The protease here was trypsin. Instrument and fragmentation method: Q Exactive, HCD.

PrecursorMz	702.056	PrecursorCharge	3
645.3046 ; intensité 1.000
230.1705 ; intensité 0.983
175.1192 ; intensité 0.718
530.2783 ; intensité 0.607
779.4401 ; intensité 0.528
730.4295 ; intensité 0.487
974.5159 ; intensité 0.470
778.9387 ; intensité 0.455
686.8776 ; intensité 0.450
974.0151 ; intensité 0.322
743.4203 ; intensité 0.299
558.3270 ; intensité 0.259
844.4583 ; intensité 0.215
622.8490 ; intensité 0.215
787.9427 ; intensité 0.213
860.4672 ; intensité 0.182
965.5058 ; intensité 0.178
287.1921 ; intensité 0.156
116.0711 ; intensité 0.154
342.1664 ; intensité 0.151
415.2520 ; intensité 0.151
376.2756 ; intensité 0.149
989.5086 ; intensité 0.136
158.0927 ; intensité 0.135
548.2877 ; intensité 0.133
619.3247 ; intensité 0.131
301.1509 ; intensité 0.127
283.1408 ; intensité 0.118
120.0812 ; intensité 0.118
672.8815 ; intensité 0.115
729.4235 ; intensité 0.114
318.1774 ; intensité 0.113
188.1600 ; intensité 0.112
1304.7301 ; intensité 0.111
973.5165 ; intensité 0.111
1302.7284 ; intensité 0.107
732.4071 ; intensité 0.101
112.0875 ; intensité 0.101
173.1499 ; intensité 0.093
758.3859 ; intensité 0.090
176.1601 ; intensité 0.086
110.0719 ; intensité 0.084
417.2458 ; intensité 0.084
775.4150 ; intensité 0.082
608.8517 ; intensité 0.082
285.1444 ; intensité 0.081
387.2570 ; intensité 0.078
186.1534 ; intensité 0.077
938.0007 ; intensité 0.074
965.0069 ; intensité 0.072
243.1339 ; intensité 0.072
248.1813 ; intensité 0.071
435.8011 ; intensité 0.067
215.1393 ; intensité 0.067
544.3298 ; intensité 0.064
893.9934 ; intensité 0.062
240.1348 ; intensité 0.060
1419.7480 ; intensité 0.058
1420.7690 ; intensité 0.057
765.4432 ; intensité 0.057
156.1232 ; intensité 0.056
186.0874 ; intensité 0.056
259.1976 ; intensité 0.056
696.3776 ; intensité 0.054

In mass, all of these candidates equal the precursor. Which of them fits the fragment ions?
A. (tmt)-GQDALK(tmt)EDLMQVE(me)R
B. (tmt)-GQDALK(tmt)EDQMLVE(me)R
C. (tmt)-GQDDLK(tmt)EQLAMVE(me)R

Answer: C
Per candidate, the matched b and y ions number 10 for A, 10 for B and 22 for C.

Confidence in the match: 90%
Fragment ions: b_4 = 645.3046, cleaved tag = 230.1705, y_1 = 175.1192, b_3 = 530.2783, b_10 2+ iso1 = 779.4401, y_10 2+ = 730.4295, b_10 2+ = 778.9387, b_8 2+ = 686.8776, b_9 2+ = 743.4203, b_6 2+ = 558.3270, b_11 2+ = 844.4583, b_7 2+ = 622.8490, y_11 2+ = 787.9427, y_7 = 860.4672, b_1 = 287.1921, b_2 = 415.2520, y_8 = 989.5086, y_1-NH3 = 158.0927, y_4 = 548.2877, y_5 = 619.3247, y_2-NH3 = 301.1509, y_2 = 318.1774, y_6 = 732.4071, imm. R-NH3 = 112.0875, b_5 = 758.3859, y_3 = 417.2458, a_2 = 387.2570, internal VE(me) = 243.1339, internal VE(me)-CO = 215.1393, b_12 2+ = 893.9934, a_1 = 259.1976, p-NH3 3+ = 696.3776